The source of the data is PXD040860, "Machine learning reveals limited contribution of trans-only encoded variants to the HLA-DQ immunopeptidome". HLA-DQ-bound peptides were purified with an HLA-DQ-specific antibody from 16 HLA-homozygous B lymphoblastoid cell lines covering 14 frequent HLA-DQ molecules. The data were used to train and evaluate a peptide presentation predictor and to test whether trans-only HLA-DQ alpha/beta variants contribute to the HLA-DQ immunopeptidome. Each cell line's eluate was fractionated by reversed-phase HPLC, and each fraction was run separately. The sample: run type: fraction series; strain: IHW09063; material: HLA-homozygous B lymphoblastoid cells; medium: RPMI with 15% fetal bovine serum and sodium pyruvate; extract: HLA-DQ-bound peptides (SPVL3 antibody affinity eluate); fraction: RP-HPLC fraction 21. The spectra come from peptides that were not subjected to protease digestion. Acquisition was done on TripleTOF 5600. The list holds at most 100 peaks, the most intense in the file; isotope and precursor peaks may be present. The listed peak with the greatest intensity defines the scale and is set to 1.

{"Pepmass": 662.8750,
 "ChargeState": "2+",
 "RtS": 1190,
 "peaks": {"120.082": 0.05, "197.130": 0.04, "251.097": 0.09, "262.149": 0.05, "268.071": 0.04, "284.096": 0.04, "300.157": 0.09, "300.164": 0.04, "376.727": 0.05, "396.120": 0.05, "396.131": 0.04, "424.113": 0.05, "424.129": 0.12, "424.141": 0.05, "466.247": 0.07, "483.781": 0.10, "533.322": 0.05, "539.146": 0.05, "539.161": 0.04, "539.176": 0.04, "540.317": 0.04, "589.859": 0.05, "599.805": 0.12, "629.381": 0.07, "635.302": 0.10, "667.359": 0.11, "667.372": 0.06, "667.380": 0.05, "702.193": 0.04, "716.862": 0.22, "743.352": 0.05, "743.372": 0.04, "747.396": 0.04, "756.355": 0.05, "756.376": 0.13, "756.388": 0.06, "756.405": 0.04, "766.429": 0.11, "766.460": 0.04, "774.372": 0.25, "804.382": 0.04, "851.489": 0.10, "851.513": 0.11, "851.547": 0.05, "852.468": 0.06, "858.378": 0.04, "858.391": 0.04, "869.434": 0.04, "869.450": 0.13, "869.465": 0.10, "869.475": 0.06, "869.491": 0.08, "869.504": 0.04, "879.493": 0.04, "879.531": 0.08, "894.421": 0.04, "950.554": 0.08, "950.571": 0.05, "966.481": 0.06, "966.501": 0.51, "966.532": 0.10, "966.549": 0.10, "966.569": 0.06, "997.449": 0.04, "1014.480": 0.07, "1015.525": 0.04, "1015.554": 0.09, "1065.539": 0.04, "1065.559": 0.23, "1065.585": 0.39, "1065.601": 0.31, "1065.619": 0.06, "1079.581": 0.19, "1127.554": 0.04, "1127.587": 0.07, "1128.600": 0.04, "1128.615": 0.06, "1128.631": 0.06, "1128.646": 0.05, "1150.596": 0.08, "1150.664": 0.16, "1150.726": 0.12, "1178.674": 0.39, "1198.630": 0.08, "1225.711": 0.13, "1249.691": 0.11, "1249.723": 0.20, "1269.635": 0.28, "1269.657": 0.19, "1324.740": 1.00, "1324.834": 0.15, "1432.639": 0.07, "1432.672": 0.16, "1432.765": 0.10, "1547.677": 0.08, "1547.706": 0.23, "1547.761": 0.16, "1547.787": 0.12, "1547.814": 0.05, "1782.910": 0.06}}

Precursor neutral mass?
1323.735 Da; that is (m/z − 1.00728) times 2.

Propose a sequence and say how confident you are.
VPLYRHIADLAG
Estimated probability: 99%

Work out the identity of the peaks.
197.13: b(2); 589.86: b(10)++; 629.38: b(5); 766.43: b(6); 852.47: y(8); 879.53: b(7); 950.55: b(8); 1015.53: y(9); 1065.59: b(9); 1128.62: y(10); 1150.66: a(10); 1178.67: b(10); 1225.71: y(11); 1249.69: b(11); 1324.74: parent

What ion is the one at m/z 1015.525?
Identity of m/z 1015.525: y(9) - the last 9 residues (YRHIADLAG), charge 1+.